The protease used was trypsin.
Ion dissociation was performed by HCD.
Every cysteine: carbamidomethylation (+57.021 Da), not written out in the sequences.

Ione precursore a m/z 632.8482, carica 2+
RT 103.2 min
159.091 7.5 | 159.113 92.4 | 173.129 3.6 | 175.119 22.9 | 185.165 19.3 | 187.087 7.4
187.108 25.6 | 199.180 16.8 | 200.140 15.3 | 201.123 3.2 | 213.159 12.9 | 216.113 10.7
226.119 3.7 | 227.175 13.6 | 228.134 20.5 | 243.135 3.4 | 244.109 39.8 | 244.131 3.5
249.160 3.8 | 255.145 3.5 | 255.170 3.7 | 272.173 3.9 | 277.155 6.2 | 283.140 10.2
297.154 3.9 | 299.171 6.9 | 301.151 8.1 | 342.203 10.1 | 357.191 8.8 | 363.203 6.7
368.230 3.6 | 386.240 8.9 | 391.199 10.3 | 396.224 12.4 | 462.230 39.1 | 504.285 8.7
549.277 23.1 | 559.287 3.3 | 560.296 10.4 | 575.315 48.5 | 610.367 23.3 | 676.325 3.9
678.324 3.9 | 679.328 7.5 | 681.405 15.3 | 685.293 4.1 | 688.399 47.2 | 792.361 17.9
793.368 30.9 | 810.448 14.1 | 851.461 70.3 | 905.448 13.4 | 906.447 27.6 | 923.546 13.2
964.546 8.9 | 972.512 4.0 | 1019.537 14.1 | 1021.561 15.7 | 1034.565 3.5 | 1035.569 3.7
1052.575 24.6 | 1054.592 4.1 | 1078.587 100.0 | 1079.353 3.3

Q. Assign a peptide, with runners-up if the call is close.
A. SVGGLYIIGTER 99%

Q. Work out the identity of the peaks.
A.
| m/z | ion |
|---|---|
| 175.119 | y1 |
| 462.230 | y4 |
| 575.315 | y5 |
| 688.399 | y6 |
| 851.461 | y7 |
| 964.546 | y8 |
| 1021.561 | y9 |
| 1078.587 | y10 |
| 187.108 | b2 |
| 244.131 | b3 |
| 301.151 | b4 |
| 226.119 | b3-H2O |
| 283.140 | b4-H2O |
| 396.224 | b5-H2O |
| 559.287 | b6-H2O |
| 159.113 | a2 |
| 199.180 | internal II-CO |
| 227.175 | internal II |
| 228.134 | internal GGL |
| 249.160 | internal LY-CO |
| 277.155 | internal LY |
| 391.199 | internal GGLY |
Further peaks fit a co-eluting peptide: IVELEAPQLPR/2 at m/z 632.87, with b2 213.159, y2 272.173, b3 342.203, y5 610.367, y6 681.405, y7 810.448, y9 1052.575